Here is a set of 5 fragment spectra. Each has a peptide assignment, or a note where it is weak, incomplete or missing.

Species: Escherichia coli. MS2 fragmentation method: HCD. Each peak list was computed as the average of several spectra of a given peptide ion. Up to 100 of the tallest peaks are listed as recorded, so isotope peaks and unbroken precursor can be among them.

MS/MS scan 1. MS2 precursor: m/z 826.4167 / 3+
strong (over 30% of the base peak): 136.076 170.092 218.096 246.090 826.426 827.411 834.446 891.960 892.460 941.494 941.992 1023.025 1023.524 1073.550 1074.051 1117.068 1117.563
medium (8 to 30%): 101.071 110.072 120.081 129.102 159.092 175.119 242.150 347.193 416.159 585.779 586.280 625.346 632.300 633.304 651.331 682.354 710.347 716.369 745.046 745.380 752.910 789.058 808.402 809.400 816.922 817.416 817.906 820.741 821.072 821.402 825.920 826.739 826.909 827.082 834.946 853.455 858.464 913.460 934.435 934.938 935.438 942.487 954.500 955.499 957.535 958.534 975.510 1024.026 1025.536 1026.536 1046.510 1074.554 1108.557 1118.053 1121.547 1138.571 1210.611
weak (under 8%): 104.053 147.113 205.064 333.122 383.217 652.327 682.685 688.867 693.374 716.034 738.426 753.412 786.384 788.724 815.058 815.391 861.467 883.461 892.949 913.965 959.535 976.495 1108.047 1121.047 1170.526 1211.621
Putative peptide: VM(carb)IHQPLGGYQGQATDIEIHAR
Chance of being right: 0.99
Modifications: carbamylation on M2; Formula: C107H169N33O33S
What each peak is:
- 101.07: imm. Q
- 104.05: imm. M
- 110.07: imm. H
- 136.08: imm. Y
- 175.12: y1
- 383.22: y3
- 625.35: y5
- 738.43: y6
- 808.40: y15^2
- 820.74: prec-NH3^3
- 821.07: prec-NH3^3 isotope
- 821.40: prec-NH3^3 2nd isotope
- 826.43: prec^3
- 853.46: y7
- 913.46: y17^2
- 913.97: y17^2 isotope
- 954.50: y8
- 955.50: y8 isotope
- 976.50: b9
- 1025.54: y9
- 1026.54: y9 isotope
- 1108.05: b20-NH3^2
- 1108.56: b20-NH3^2 isotope
- 1121.55: b10-H2O
- 1210.61: y11
- 1211.62: y11 isotope

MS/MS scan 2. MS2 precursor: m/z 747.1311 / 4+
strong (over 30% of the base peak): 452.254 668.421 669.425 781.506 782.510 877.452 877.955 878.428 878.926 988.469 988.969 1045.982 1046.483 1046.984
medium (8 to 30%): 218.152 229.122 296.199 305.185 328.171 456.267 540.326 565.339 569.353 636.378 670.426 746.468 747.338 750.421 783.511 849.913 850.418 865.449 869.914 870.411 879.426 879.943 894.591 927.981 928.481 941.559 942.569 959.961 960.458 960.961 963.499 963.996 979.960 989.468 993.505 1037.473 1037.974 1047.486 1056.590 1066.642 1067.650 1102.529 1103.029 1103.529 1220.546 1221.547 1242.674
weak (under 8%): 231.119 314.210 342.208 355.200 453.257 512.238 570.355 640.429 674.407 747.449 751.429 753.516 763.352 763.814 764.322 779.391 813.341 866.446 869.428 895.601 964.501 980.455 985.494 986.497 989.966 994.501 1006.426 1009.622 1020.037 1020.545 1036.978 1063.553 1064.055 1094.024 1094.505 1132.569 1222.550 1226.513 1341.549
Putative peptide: KPMVLVILDGYGYR(cit)EEQQDNAIFSAK
Chance of being right: 0.45
Not ruled out: KPMVLVILDGYGYREEQ(deam)QDNAIFSAK - 0.35; KPMVLVILDGYGYREEQQ(deam)DNAIFSAK - 0.20
What each peak is for the leading candidate:
- 218.15: y2
- 229.12: int. LD
- 231.12: int. MV
- 305.19: y3
- 328.17: int. PMV
- 342.21: int. ILD
- 452.25: y4
- 453.26: y4 isotope
- 456.27: b4
- 540.33: int. PMVLV
- 565.34: y5
- 569.35: b5
- 570.36: b5 isotope
- 636.38: y6
- 640.43: a6
- 668.42: b6
- 669.43: b6 isotope
- 670.43: b6 2nd isotope
- 750.42: y7
- 751.43: y7 isotope
- 753.52: a7
- 781.51: b7
- 782.51: b7 isotope
- 783.51: b7 2nd isotope
- 865.45: y8
- 866.45: y8 isotope
- 869.91: y15-H2O^2
- 870.41: y15-H2O^2 isotope
- 894.59: b8
- 895.60: b8 isotope
- 979.96: y17-H2O^2
- 980.46: y17-H2O^2 isotope
- 993.51: y9
- 994.50: y9 isotope
- 1009.62: b9
- 1037.47: y18-H2O^2
- 1037.97: y18-H2O^2 isotope
- 1066.64: b10
- 1067.65: b10 isotope
- 1094.51: y19-NH3^2

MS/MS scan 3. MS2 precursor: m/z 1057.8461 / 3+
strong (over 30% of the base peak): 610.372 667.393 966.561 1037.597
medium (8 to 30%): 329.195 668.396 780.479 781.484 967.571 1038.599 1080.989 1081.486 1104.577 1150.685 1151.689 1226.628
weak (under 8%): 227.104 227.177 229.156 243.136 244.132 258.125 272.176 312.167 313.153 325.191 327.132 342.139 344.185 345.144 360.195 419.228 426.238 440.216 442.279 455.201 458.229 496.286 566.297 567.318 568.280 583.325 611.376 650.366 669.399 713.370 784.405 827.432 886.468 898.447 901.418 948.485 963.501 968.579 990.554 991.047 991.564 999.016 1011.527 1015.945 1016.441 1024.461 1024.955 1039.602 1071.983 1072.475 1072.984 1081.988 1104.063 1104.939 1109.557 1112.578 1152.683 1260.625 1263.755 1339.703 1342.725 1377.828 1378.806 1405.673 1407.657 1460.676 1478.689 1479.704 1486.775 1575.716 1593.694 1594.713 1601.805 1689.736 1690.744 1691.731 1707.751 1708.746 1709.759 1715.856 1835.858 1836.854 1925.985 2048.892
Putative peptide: C(cam)AGVLEETASCFADNPENILAWLGPAIGPR
Chance of being right: 0.90
Modifications: carbamidomethylation on C1; Formula: C139H215N37O44S2
What each peak is:
- 227.10: int. PE
- 227.18: int. IL
- 243.14: int. LE
- 258.13: int. AW
- 272.18: y2
- 312.17: y3-NH3
- 327.13: int. DNP
- 329.20: y3
- 442.28: y4
- 496.29: y5-NH3
- 567.32: int. PENIL
- 610.37: y6
- 611.38: y6 isotope
- 650.37: y7-NH3
- 667.39: y7
- 668.40: y7 isotope
- 669.40: y7 2nd isotope
- 780.48: y8
- 781.48: y8 isotope
- 966.56: y9
- 967.57: y9 isotope
- 968.58: y9 2nd isotope
- 1037.60: y10
- 1038.60: y10 isotope
- 1039.60: y10 2nd isotope
- 1150.69: y11
- 1151.69: y11 isotope
- 1152.68: y11 2nd isotope
- 1263.76: y12
- 1377.83: y13

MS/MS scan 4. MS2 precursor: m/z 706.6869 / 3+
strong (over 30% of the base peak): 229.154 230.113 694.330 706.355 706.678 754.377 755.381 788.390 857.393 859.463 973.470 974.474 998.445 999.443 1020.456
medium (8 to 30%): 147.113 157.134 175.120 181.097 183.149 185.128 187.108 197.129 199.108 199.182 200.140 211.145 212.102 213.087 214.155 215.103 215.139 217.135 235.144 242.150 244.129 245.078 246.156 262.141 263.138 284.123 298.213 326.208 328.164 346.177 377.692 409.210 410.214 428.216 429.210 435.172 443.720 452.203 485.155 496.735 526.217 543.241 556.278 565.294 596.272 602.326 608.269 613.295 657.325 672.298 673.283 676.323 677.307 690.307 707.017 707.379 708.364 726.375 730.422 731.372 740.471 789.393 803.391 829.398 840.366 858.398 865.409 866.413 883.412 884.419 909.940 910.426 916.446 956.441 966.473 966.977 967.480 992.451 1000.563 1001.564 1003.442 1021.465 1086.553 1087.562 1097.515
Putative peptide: QIADDFLTQLGQGEEQVAR
Chance of being right: 0.99
Modifications: none; Formula: C90H144N26O33
What each peak is:
- 175.12: y1
- 214.16: a2
- 242.15: b2
- 246.16: y2
- 428.22: b4
- 526.22: b5-NH3
- 543.24: b5
- 602.33: y5
- 672.30: b6-H2O
- 673.28: b6-NH3
- 690.31: b6
- 706.68: prec^3
- 707.02: prec^3 isotope
- 731.37: y6
- 788.39: y7
- 789.39: y7 isotope
- 803.39: b7
- 916.45: y8
- 956.44: y9-NH3
- 973.47: y9
- 974.47: y9 isotope
- 1086.55: y10
- 1087.56: y10 isotope

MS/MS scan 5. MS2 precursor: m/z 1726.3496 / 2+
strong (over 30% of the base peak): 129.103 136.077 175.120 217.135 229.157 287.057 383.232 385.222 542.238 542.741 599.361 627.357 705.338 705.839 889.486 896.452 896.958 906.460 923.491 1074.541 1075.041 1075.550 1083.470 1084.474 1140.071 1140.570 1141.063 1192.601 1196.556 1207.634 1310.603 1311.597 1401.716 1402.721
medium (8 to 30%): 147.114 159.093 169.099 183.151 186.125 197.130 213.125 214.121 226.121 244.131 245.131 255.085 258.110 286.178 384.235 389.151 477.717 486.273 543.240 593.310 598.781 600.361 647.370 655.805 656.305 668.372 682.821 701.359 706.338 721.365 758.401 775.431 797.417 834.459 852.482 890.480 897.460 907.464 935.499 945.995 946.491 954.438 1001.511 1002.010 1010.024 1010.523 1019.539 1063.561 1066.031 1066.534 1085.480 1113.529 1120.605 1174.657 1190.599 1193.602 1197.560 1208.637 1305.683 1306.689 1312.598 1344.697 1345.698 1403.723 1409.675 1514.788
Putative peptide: RLDTLCELNVM(ox)EQVYNLGHSTIMQSAWKR
Chance of being right: 0.99
Modifications: oxidation on M11; Formula: C148H239N43O46S3
What each peak is:
- 136.08: imm. Y
- 159.09: imm. W
- 175.12: y1
- 385.22: b3
- 486.27: b4
- 599.36: b5
- 600.36: b5 isotope
- 647.37: y5
- 758.40: y6-NH3
- 775.43: y6
- 896.45: y15^2
- 896.96: y15^2 isotope
- 897.46: y15^2 2nd isotope
- 906.46: y7
- 907.46: y7 isotope
- 946.00: y16^2
- 946.49: y16^2 isotope
- 1010.02: y17^2
- 1010.52: y17^2 isotope
- 1019.54: y8
- 1066.03: y18-NH3^2
- 1066.53: y18-NH3^2 isotope
- 1074.54: y18^2
- 1075.04: y18^2 isotope
- 1075.55: y18^2 2nd isotope
- 1120.61: y9
- 1140.57: b10-NH3
- 1190.60: y10-NH3
- 1207.63: y10
- 1208.64: y10 isotope
- 1344.70: y11
- 1345.70: y11 isotope
- 1401.72: y12
- 1402.72: y12 isotope
- 1403.72: y12 2nd isotope
- 1514.79: y13